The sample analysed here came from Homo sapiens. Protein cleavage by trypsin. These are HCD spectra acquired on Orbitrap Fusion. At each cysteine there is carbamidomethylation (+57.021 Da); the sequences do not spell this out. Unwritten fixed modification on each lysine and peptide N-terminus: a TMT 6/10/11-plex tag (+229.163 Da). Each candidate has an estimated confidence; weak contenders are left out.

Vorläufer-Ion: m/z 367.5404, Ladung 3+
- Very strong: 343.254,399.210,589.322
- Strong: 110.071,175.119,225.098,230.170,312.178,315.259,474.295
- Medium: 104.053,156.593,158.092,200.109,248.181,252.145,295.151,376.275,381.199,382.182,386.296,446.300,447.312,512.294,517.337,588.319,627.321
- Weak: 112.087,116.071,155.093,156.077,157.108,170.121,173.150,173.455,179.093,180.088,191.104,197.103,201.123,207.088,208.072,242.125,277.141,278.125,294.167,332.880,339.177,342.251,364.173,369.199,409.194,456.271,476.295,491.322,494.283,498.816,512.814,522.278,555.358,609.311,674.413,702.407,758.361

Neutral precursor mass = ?
The value is 1099.599 Da, the product of (m/z − 1.00728) and 3.

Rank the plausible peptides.
LMDLSHR
ID confidence: very high
Next best: none in contention

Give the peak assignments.
104.053: imm(M), 110.071: imm(H), 112.087: imm(R-NH3), 156.593: y2++, 157.108: y1-H2O, 158.092: y1-NH3, 175.119: y1, 191.104: y3-H2O++, 197.103: int. SH-CO, 200.109: y3++, 201.123: int. LS, 207.088: int. SH-H2O, 225.098: int. SH, 230.170: whole tag, 294.167: y2-H2O, 295.151: y2-NH3, 312.178: y2, 315.259: a1, 343.254: b1, 381.199: y3-H2O, 382.182: y3-NH3, 399.210: y3, 446.300: a2, 474.295: b2, 494.283: y4-H2O, 512.294: y4, 589.322: b3, 609.311: y5-H2O, 627.321: y5, 674.413: a4, 702.407: b4, 758.361: y6

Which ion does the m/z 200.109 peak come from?
The peak at m/z 200.109 is y3++: the last 3 residues (SHR), charge 2+.

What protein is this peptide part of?
Nucleoporin p54 (NUP54, Q7Z3B4), residues 379 to 385.

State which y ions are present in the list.
y1, y2, y3, y4, y5 and y6.

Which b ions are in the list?
b1, b2, b3 and b4.